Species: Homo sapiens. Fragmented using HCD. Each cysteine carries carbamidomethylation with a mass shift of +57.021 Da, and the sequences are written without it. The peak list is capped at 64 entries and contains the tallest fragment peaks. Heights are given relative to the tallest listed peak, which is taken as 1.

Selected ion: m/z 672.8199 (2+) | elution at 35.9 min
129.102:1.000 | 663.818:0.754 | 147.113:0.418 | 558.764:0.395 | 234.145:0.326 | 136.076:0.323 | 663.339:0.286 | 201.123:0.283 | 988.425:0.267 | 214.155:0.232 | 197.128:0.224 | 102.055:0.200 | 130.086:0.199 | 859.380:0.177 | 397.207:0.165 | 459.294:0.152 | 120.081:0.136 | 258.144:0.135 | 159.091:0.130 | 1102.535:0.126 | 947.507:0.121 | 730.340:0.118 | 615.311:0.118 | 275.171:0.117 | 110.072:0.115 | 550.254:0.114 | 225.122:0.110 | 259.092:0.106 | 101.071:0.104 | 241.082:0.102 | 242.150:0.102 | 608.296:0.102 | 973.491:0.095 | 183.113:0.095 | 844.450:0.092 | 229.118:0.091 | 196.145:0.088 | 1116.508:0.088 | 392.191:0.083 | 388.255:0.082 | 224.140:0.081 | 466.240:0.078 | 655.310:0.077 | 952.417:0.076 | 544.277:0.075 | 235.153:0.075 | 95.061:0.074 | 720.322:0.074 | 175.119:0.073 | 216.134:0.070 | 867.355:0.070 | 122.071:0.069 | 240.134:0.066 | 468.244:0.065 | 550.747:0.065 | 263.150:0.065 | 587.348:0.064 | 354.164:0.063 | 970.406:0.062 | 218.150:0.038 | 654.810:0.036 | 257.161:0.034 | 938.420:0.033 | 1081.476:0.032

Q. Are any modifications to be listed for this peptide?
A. None to report.

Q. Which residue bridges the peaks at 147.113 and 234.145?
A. Gap of 87.032 observed, consistent with residue mass 87.032 for serine (S).

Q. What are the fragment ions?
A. 147.113 y1 +K, 234.145 y2 +S, 397.207 y3 +Y, 544.277 y4 +F, 730.340 y6 +DA, 859.380 y7 +E, 988.425 y8 +E, 558.764 y9²⁺ +K, 608.296 y10²⁺ +V, 229.118 b2 +EV, 129.102 y1-H2O, 130.086 y1-NH3, 216.134 y2-H2O, 970.406 y8-H2O, 550.254 y9-NH3²⁺, 468.244 b4-H2O, 102.055 a1, 201.123 a2, 663.818 precursor-H2O²⁺, 240.134 int(KE-H2O), 241.082 int(EE-H2O), 258.144 int(KE), 259.092 int(EE), 120.081 imm. F, 136.076 imm. Y

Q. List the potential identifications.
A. EVKEEDAFYSK
How sure: very high, 99%